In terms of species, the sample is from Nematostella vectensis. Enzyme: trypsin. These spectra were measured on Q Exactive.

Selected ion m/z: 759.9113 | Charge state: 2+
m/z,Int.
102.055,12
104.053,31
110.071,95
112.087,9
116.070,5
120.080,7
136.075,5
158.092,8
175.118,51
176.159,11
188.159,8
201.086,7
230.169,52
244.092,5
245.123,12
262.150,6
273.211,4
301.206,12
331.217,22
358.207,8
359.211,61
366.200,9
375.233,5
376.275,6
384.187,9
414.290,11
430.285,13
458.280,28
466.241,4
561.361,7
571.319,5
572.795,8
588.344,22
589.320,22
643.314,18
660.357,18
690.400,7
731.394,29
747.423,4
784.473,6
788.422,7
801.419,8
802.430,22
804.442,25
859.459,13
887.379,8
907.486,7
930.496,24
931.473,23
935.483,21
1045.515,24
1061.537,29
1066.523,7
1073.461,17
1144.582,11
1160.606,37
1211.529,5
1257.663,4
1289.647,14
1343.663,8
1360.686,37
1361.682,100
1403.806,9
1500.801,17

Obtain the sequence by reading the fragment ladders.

The precursor m/z of 759.9113 at charge 2+ translates to a neutral mass of 1517.808 Da.

y series, C-terminal end first, starting from the mass of water plus a proton (19.018):
y1 175.118: +156.100 = R
y2 262.150: +87.032 = S
y3 375.233: +113.083 = L/I
y5 588.344: +213.111 = possibly G + R, or N + V (order not shown)
y7 788.422: +200.078 = possibly A + E (order not shown)
y8 859.459: +71.037 = A
y9 930.496: +71.037 = A
y10 1061.537: +131.041 = M
y11 1160.606: +99.069 = V
Difference between MH+ and the last y ion: 358.21 = E with the terminal +229.16

The b series is read from the N-terminus and starts from a proton (1.007):
b1 359.211: +358.204 = E with the terminal +229.16
b2 458.280: +99.069 = V
b3 589.320: +131.040 = M
b4 660.357: +71.037 = A
b5 731.394: +71.037 = A
b6 802.430: +71.036 = A
b7 931.473: +129.043 = E
b8 1045.515: +114.042 = N
b9 1144.582: +99.067 = V
b10 1257.663: +113.081 = L/I
Step from the final b ion to the whole peptide (MH+ - H2O): 243.14 = possibly R + S (order not shown)

Match = [+229.1629]-EVMAAAENVLSR, mass (calc.) = 1517.807 Da. The masses do not tell L from I, so that choice is not read from the ladders.

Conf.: 99%
Fragment assignments:
y1	175.118
y2	262.150
y3	375.233
y5	588.344
y7	788.422
y8	859.459
y9	930.496
y10	1061.537
y11	1160.606
b1	359.211
b2	458.280
b3	589.320
b4	660.357
b5	731.394
b6	802.430
b7	931.473
b8	1045.515
b9	1144.582
b10	1257.663
y1-NH3	158.092
y2-NH3	245.123
y3-NH3	358.207
a1	331.217
a2	430.285
internal AE	201.086
internal EN	244.092
imm. E	102.055
imm. M	104.053
imm. R-NH3	112.087
whole tag	230.169